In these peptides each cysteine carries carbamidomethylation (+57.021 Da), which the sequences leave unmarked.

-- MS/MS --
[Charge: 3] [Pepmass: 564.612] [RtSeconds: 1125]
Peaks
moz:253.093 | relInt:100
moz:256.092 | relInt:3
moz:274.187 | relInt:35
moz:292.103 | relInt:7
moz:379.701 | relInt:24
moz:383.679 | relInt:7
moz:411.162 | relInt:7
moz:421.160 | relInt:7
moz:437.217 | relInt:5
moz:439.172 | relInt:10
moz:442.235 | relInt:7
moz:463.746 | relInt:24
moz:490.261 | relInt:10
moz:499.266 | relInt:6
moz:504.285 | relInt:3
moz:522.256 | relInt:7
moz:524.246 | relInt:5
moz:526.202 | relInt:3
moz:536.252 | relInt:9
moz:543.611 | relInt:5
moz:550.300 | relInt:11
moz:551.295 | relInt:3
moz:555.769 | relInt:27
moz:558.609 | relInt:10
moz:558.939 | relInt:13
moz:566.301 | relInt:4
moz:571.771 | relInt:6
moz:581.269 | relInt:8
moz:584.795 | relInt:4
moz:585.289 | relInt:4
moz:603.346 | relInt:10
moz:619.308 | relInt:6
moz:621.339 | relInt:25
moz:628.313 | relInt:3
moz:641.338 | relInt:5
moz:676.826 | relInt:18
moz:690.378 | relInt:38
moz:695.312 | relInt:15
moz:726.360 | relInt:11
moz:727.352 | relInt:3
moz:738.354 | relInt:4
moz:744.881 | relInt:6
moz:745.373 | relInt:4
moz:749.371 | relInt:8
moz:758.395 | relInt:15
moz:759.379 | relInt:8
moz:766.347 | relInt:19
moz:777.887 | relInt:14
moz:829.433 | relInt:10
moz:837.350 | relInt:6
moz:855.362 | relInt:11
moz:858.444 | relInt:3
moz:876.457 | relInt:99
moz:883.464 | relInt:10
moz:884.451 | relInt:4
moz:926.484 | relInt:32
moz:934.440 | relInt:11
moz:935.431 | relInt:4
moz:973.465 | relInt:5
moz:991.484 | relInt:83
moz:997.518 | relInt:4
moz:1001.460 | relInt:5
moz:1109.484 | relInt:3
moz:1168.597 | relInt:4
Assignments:
- y(6)^2, 379.70
- b(8)^2, 383.68
- b(4), 411.16
- y(3), 437.22
- y(8)^2, 463.75
- y(9)-18^2, 490.26
- y(9)^2, 499.27
- b(5), 524.25
- b(11)^2, 536.25
- y(4), 550.30
- p-18^3, 558.61
- p-17^3, 558.94
- b(12)^2, 571.77
- b(6), 581.27
- y(11)^2, 584.80
- b(13)-18^2, 619.31
- y(5), 621.34
- b(13)^2, 628.31
- y(12)^2, 641.34
- b(7), 695.31
- a(8), 738.35
- y(14)^2, 749.37
- y(6), 758.40
- b(8), 766.35
- y(15)^2, 777.89
- y(7), 829.43
- y(8), 926.48
- b(10), 934.44
- y(9), 997.52
- y(11), 1168.60
Candidate: HGSELGNAPAHALFDR (secure)
Chemical formula: C73H110N24O23
Matched intensity: 37%
Bonds covered: 12 of 15
Protein match: CRISPR-associated protein, Csd3 family (csd3, Q1CWU3)
Location: 251-266
Species: Myxococcus xanthus
Neutral mass: 1690.814 Da
Probably mixed in: HDWSLSEVR [z=2] - b(2) 253.09, y(2) 274.19, b(3) 439.17, b(4) 526.20, y(5) 603.35, y(6) 690.38, b(7) 855.36, y(7) 876.46, y(8) 991.48

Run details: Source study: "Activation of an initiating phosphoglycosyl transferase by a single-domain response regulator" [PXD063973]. Organism(s): Myxococcus xanthus DK 1622. Recorded for this sample: strain: DK1622 background; material: cells. Protein digestion was performed with trypsin. Setup: Orbitrap Exploris 480, HCD.